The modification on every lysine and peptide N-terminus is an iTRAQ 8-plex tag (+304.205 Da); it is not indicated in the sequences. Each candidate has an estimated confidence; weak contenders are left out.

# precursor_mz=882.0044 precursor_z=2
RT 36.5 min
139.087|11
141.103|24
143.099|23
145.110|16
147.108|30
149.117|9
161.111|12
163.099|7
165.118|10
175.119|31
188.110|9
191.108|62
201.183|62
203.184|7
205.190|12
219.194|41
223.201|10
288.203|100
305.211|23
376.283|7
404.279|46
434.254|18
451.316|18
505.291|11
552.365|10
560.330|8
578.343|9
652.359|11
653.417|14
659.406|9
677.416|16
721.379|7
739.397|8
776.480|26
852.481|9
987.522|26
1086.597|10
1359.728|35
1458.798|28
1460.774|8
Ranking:
1. VSSVVPSLWTDIR 99%
Elemental formula: C73[13C]7H131N20[15N]O23
Calculated mass: 1761.9932 Da
Precursor error: +0.6 ppm
Intensity explained: 42%
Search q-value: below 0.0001
Measured neutral mass: 1761.994 Da
Order not shown by the fragments: P6-D11
Assigned peaks: y1 = 175.119 | y2 = 288.203 | y8 = 987.522 | y9 = 1086.597 | y12 = 1359.728 | b1 = 404.279 | b3 = 578.343 | b4 = 677.416 | b5 = 776.480 | b3-H2O = 560.330 | b4-H2O = 659.406 | a1 = 376.283 | intact tag = 305.211

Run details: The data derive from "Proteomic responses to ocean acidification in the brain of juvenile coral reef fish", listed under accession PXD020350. Taxon: Acanthochromis polyacanthus. The peptides result from digestion with trypsin. Acquired on Q Exactive HF.